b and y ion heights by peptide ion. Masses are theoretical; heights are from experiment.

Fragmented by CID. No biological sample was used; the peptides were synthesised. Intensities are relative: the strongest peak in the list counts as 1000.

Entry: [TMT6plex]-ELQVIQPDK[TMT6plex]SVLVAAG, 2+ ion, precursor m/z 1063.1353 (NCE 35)
359.21:30 b1 / 472.30:40 b2 / 600.36:130 b3 / 657.38:20 y11^2 / 699.42:180 b4 /
755.46:50 b9^2 / 798.97:140 b10^2 / 812.51:200 b5 / 827.49:20 y14^2 / 848.51:360 b11^2 /
905.05:820 b12^2 / 940.57:400 b6 / 954.58:1000 b13^2 / 973.62:160 y8 / 990.10:870 b14^2 /
1025.62:510 b15^2 / 1152.65:160 b8 / 1185.70:240 y10 / 1313.76:80 y11 / 1426.85:70 y12 /
1525.92:20 y13 / 1653.97:10 y14 / 1767.06:10 y15

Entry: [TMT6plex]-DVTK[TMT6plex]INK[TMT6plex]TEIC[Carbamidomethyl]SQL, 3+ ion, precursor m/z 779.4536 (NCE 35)
345.20:214 b1 / 444.27:71 b2 / 451.79:214 b4^2 / 507.22:71 y4 / 508.33:143 b5^2 /
545.31:36 b3 / 565.35:107 b6^2 / 620.31:36 y5 / 743.98:214 b7^2 / 749.35:143 y6 /
794.51:107 b8^2 / 850.40:107 y7 / 859.03:1000 b9^2 / 896.52:107 y11^2 / 902.57:71 b4 /
915.57:643 b10^2 / 947.05:179 y12^2 / 995.58:214 b11^2 / 996.58:500 y13^2 / 1015.66:143 b5 /
1039.10:286 b12^2 / 1103.13:71 b13^2 / 1207.66:36 y8 / 1321.70:71 y9 / 1434.78:36 y10

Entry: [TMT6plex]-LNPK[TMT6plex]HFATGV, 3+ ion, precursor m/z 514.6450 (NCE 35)
175.11:24 y2 / 276.16:73 y3 / 343.25:37 b1 / 347.19:24 y4 / 456.31:659 b4^2 /
457.30:951 b2 / 494.26:122 y5 / 494.79:24 y7^2 / 524.84:1000 b5^2 / 543.32:61 y8^2 /
598.37:537 b6^2 / 600.34:12 y9^2 / 631.32:73 y6 / 633.89:390 b7^2 / 684.41:49 b8^2 /
712.92:61 b9^2

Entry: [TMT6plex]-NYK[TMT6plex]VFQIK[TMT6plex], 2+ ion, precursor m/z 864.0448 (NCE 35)
344.21:170 b1 / 376.28:840 y1 / 382.75:10 y4^2 / 432.28:30 y5^2 / 482.31:50 b4^2 /
489.36:540 y2 / 507.28:270 b2 / 555.84:90 b5^2 / 610.91:100 y6^2 / 617.42:450 y3 /
619.87:680 b6^2 / 676.41:530 b7^2 / 692.44:250 y7^2 / 764.49:880 y4 / 963.60:590 b4 /
1110.67:330 b5 / 1220.81:380 y6 / 1238.73:700 b6 / 1351.81:1000 b7 / 1383.88:280 y7

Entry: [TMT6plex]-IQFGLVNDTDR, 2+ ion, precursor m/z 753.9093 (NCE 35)
290.15:20 y2 / 343.25:340 b1 / 360.17:10 y6^2 / 391.19:660 y3 / 416.71:30 y7^2 /
471.31:430 b2 / 506.22:50 y4 / 518.76:10 y9^2 / 618.38:180 b3 / 620.26:120 y5 /
675.40:260 b4 / 719.33:140 y6 / 788.49:390 b5 / 832.42:80 y7 / 887.56:420 b6 /
889.44:380 y8 / 1001.60:160 b7 / 1036.51:350 y9 / 1116.63:1000 b8 / 1164.56:430 y10 /
1217.67:50 b9 / 1332.70:590 b10

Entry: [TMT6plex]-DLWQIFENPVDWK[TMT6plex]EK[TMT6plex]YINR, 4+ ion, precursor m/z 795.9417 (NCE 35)
345.20:100 b1 / 402.25:20 y3 / 458.28:120 b2 / 461.79:80 y5^2 / 470.29:10 y7^3 /
526.31:170 y6^2 / 532.32:1000 y8^3 / 565.31:60 y4 / 570.66:30 y9^3 / 603.69:20 y10^3 /
636.04:450 y11^3 / 644.36:170 b3 / 674.05:480 y12^3 / 704.94:140 y7^2 / 717.07:160 y13^3 /
766.09:390 y14^3 / 772.42:630 b4 / 797.98:110 y8^2 / 846.47:70 y16^3 / 855.49:140 y9^2 /
872.82:60 b15^3 / 885.50:450 b5 / 905.02:140 y10^2 / 908.50:90 y17^3 / 922.57:60 y5 /
927.17:80 b16^3 / 946.19:110 y18^3 / 953.55:1000 y11^2 / 964.87:50 b17^3 / 1002.88:220 b18^3 /
1010.57:450 y12^2 / 1032.57:90 b6 / 1051.61:30 y6 / 1065.57:100 b13^2 / 1075.09:340 y13^2 /
1130.10:30 b14^2 / 1148.63:390 y14^2 / 1161.61:140 b7 / 1205.17:140 y15^2 / 1269.20:10 y16^2 /
1275.66:120 b8 / 1586.81:90 b11

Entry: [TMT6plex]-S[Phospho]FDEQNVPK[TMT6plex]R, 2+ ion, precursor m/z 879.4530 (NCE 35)
397.17:50 b1 / 485.80:50 y6^2 / 532.38:10 y2 / 544.24:10 b2 / 550.32:410 y7^2 /
607.84:10 y8^2 / 629.43:990 y3 / 659.26:720 b3 / 681.37:210 y9^2 / 728.50:160 y4 /
788.31:180 b4 / 792.40:70 b9^2 / 842.54:160 y5 / 916.37:50 b5 / 970.60:260 y6 /
1030.41:80 b6 / 1099.64:1000 y7 / 1129.48:450 b7 / 1214.67:80 y8 / 1361.74:70 y9 /
1583.79:60 b9

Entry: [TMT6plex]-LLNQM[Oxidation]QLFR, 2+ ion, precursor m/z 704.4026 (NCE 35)
322.19:149 y2 / 343.25:1000 b1 / 419.72:21 y6^2 / 435.27:106 y3 / 456.34:766 b2 /
533.28:21 y8^2 / 563.33:234 y4 / 570.38:383 b3 / 698.44:213 b4 / 710.37:64 y5 /
838.42:149 y6 / 845.48:192 b5 / 952.47:575 y7 / 973.53:319 b6 / 1065.55:787 y8 /
1086.62:468 b7 / 1233.69:383 b8

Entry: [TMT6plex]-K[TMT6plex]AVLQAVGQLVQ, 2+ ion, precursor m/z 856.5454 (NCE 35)
359.23:20 y3 / 487.29:240 y4 / 535.36:80 b6^2 / 544.31:10 y5 / 584.89:150 b7^2 /
587.43:80 b1 / 613.41:150 b8^2 / 643.38:50 y6 / 658.47:50 b2 / 677.43:410 b9^2 /
714.41:30 y7 / 733.98:810 b10^2 / 757.53:130 b3 / 783.51:1000 b11^2 / 842.47:150 y8 /
870.62:30 b4 / 955.56:20 y9 / 998.68:110 b5 / 1054.63:60 y10 / 1069.71:100 b6 /
1125.66:40 y11 / 1168.78:80 b7 / 1225.80:50 b8 / 1353.86:30 b9 / 1566.01:50 b11

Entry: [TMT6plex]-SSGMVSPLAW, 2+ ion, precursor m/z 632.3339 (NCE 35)
205.10:122 y1 / 276.13:146 y2 / 461.26:24 b3 / 486.27:683 y4 / 573.30:439 y5 /
592.30:244 b4 / 672.37:49 y6 / 691.36:537 b5 / 778.40:1000 b6 / 860.43:122 y8 /
988.53:244 b8 / 1059.57:683 b9

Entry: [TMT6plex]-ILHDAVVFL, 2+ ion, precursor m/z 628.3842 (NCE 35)
279.17:70 y2 / 354.72:60 b4^2 / 378.24:20 y3 / 390.23:280 b5^2 / 439.77:820 b6^2 /
489.30:1000 b7^2 / 548.34:100 y5 / 562.84:470 b8^2 / 593.40:20 b3 / 708.42:20 b4 /
779.46:40 b5 / 878.53:130 b6 / 977.60:130 b7

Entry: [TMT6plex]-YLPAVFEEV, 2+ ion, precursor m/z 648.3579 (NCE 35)
247.13:68 y2 / 376.17:136 y3 / 393.23:23 b1 / 506.32:273 b2 / 523.24:341 y4 /
603.37:68 b3 / 622.31:114 y5 / 674.41:182 b4 / 773.48:1000 b5 / 790.40:182 y7 /
903.48:23 y8 / 920.54:546 b6 / 1049.59:387 b7